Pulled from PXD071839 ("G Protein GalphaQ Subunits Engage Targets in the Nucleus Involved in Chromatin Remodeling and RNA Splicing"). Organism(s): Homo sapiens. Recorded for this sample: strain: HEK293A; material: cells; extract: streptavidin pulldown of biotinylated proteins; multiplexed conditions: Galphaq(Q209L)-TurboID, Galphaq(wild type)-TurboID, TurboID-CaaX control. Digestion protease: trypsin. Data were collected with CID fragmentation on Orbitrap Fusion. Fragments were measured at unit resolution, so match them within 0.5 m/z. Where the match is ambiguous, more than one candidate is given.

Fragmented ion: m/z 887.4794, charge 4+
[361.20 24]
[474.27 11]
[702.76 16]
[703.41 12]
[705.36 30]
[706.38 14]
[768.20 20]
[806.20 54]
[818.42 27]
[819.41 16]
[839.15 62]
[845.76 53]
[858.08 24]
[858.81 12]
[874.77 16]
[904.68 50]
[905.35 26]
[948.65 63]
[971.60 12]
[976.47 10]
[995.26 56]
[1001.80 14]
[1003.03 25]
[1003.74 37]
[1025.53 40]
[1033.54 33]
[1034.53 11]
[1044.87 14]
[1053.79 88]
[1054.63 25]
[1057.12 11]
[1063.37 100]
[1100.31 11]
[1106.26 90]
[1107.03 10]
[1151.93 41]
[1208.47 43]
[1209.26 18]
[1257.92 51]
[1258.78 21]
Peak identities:
- 361.20: y(3)
- 474.27: y(4)
- 705.36: y(6)
- 706.38: y(6) isotope
- 818.42: y(7)
- 819.41: y(7) isotope
- 845.76: b(9)(2+)
- 976.47: y(9)
- 1003.03: b(12)(2+)
- 1033.54: y(10)
- 1034.53: y(10) isotope
- 1053.79: b(13)(2+)
- 1151.93: b(15)(2+)
- 1208.47: b(16)(2+)
- 1257.92: b(17)(2+)
Proposed peptides: {"[TMTpro]-ELLTEFGYK[TMTpro]GEETPVIVGSALC[Carbamidomethyl]ALEGR": "very likely"}
Mods: a TMTpro tag on the N-terminus, a TMTpro tag on K9 and carbamidomethylation on C22
Calculated monoisotopic mass: 3545.8937 Da
Mass error: -1.5 ppm
Matched intensity: 37%
Bond coverage: 11 of 26
Organism: Homo sapiens
Neutral mass: 3545.888 Da